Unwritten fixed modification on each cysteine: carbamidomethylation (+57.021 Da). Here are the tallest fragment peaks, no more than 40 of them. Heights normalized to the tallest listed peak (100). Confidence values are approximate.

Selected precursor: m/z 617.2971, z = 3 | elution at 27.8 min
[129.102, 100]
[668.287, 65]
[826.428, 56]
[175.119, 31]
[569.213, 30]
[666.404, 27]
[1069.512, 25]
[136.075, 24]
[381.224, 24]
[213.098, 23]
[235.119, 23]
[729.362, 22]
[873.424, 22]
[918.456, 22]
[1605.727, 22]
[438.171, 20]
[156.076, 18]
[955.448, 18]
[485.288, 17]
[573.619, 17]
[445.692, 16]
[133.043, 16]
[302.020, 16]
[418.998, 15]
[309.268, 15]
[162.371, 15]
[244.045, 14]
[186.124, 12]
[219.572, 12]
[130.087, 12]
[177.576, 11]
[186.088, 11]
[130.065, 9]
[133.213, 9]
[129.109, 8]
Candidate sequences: {"HGQDMVLNECAGHLLR": "highly likely"}
Mods: only the fixed ones
Elemental formula: C76H124N26O24S2
Share of listed intensity explained: 34%
Protein match: Glutathione synthetase (gss, A0A1S3MEJ0)
Assignments: y1 +R = 175.119 | y6 = 666.404 | y7 +C = 826.428 | y9 +NE = 1069.512 | b4 = 438.171 | b5 +M = 569.213 | b6 +V = 668.287 | imm(C(cam)) = 133.043

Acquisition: The sample was prepared from Salmo salar. The study tested how diets with graded levels of black soldier fly larvae meal or paste, replacing part of the protein of a fishmeal and plant protein control diet, affect gut health, immune response and the skin mucus proteome of pre-smolt Atlantic salmon. Seven diets (two controls, three larvae meal levels, two larvae paste levels) were fed to triplicate tanks for seven weeks, and skin mucus from three fish per diet was analysed by label-free proteomics. Sample conditions: material: skin mucus; time: 7 weeks of feeding. Digestion of the proteins employed trypsin. MS2 spectra: HCD, acquired on Q Exactive.